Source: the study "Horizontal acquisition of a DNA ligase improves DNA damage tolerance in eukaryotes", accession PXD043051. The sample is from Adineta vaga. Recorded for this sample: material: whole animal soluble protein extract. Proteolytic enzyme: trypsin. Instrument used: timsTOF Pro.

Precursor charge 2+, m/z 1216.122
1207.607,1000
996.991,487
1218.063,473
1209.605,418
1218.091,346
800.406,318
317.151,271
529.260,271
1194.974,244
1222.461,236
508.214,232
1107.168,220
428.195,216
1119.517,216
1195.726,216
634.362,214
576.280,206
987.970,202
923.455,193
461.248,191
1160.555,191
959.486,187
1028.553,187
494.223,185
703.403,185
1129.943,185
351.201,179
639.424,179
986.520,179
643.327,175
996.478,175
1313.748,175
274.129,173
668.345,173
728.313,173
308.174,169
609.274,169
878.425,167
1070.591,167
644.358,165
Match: VAVGIHGSDIDSAIETYNLLSEK
How sure: 0.60
Other candidates: other 0.40
Precursor neutral mass: 2430.229 Da
Peak identities: b12^2+ 576.28; b7 634.36; b14^2+ 668.35; y6 703.40; y18-NH3^2+ 987.97; y18^2+ 996.48; p-NH3^2+ 1207.61